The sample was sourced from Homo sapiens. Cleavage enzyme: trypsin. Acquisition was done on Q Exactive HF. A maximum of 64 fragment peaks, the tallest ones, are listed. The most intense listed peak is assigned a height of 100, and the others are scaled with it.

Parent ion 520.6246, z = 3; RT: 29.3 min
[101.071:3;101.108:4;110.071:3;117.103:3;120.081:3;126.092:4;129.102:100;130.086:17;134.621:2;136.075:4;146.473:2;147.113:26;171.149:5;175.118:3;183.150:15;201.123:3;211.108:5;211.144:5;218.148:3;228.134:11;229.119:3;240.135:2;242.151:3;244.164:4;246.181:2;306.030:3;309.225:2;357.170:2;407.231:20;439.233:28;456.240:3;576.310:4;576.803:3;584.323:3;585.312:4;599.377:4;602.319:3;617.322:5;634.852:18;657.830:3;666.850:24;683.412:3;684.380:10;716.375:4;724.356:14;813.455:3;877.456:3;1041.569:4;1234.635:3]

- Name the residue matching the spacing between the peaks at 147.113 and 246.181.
  Measured gap 99.068 versus residue mass 99.068: a match to valine (V).

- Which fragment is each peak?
  imm Q 101.071; a1 101.108; y1-H2O 129.102; y1-NH3 130.086; y1 147.113; b2-NH3 211.144; y2 246.181; b3-H2O 309.225; y7-CH4SO²⁺ 407.231; y7²⁺ 439.233; b10²⁺ 584.323; y10²⁺ 617.322; y11-CH4SO²⁺ 634.852; y11²⁺ 666.850; b6 683.412; y12²⁺ 716.375; y7-CH4SO 813.455; y7 877.456; y9-CH4SO 1041.569

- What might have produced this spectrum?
  KVVQLDVRDNM(ox)VK
Probability: 0.99
Runners-up: none found